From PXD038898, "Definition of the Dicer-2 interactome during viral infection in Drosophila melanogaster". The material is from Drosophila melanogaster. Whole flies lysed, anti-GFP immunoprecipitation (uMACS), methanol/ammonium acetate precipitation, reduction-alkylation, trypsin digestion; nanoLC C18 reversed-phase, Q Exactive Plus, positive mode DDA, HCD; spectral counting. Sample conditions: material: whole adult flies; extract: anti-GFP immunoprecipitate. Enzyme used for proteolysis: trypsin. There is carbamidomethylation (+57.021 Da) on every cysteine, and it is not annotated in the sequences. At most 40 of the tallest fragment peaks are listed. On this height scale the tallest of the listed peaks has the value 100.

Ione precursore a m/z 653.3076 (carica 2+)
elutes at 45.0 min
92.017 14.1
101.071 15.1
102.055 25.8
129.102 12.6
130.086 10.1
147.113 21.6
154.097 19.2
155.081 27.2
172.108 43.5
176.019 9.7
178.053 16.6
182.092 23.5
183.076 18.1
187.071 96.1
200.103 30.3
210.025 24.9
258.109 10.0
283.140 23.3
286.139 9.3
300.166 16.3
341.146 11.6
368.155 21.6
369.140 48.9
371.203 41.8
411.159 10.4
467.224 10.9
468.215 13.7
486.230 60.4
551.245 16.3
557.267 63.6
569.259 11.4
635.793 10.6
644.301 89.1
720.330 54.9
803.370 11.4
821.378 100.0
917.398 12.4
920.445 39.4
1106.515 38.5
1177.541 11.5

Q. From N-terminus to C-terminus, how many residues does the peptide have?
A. 12 residues in total.

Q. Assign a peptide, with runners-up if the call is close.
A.
  QAGEVTYADAH[Oxidation]K - 90%

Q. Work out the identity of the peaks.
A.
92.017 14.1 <?>
101.071 15.1 <a1>
102.055 25.8 <imm(E)>
129.102 12.6 <y1-H2O>
130.086 10.1 <y1-NH3>
147.113 21.6 <y1>
154.097 19.2 <?>
155.081 27.2 <?>
172.108 43.5 <a2>
176.019 9.7 <?>
178.053 16.6 <?>
182.092 23.5 <b2-H2O>
183.076 18.1 <b2-NH3>
187.071 96.1 <int GE>
200.103 30.3 <b2>
210.025 24.9 <?>
258.109 10.0 <int AGE>
283.140 23.3 <y2-NH3>
286.139 9.3 <int GEV>
300.166 16.3 <y2>
341.146 11.6 <?>
368.155 21.6 <b4-H2O>
369.140 48.9 <b4-NH3>
371.203 41.8 <y3>
411.159 10.4 <int ADAH[Oxidation]>
467.224 10.9 <b5-H2O>
468.215 13.7 <?>
486.230 60.4 <y4>
551.245 16.3 <?>
557.267 63.6 <y5>
569.259 11.4 <b6-NH3>
635.793 10.6 <?>
644.301 89.1 <prec-H2O++>
720.330 54.9 <y6>
803.370 11.4 <?>
821.378 100.0 <y7>
917.398 12.4 <b9-H2O>
920.445 39.4 <y8>
1106.515 38.5 <y10>
1177.541 11.5 <y11>